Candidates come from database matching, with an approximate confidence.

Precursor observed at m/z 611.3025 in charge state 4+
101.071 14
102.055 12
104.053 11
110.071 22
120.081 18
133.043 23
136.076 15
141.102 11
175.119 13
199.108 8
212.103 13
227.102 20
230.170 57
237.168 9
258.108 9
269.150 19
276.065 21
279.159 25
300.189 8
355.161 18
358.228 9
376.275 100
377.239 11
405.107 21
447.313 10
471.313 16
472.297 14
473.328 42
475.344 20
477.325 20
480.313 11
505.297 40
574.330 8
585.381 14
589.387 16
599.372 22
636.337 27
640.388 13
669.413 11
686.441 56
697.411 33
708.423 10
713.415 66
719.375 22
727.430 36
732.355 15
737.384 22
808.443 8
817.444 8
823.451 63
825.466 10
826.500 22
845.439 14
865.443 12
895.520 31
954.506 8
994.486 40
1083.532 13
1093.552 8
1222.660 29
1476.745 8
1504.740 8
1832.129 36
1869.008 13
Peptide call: [TMT6plex]-FQMTQEVVC[Carbamidomethyl]DEC[Carbamidomethyl]PNVK[TMT6plex]
Confidence in the match: 99%
Competing matches: nothing close
Chemical formula: C98[13C]8H170N24[15N]2O33S3; Intensity explained: 40%; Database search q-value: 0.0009; Source protein: DnaJ homolog subfamily B member 11 (DNAJB11, Q9UBS4); Organism: Homo sapiens; Measured neutral mass: 2441.181 Da
Labelled peaks:
| m/z | ion |
|---|---|
| 376.275 | y1 |
| 475.344 | y2 |
| 589.387 | y3 |
| 686.441 | y4 |
| 377.239 | b1 |
| 505.297 | b2 |
| 636.337 | b3 |
| 737.384 | b4 |
| 865.443 | b5 |
| 994.486 | b6 |
| 1093.552 | b7 |
| 669.413 | y4-NH3 |
| 719.375 | b4-H2O |
| 405.107 | internal-C[Carbamidomethyl]DE |
| 101.071 | imm Q |
| 102.055 | imm E |
| 104.053 | imm M |
| 120.081 | imm F |
| 133.043 | imm C(cam) |
| 230.170 | cleaved tag |

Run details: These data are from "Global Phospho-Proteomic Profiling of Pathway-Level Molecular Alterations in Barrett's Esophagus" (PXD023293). This sample is of Homo sapiens origin. The sample: material: esophageal biopsy; multiplexed: Barrett's esophagus, paired adjacent normal and non-Barrett's control biopsies. Enzymatic digestion was performed using trypsin. The instrument was Q Exactive HF-X. Processing: isotope clusters collapsed and converted to charge 1; other peaks left as measured.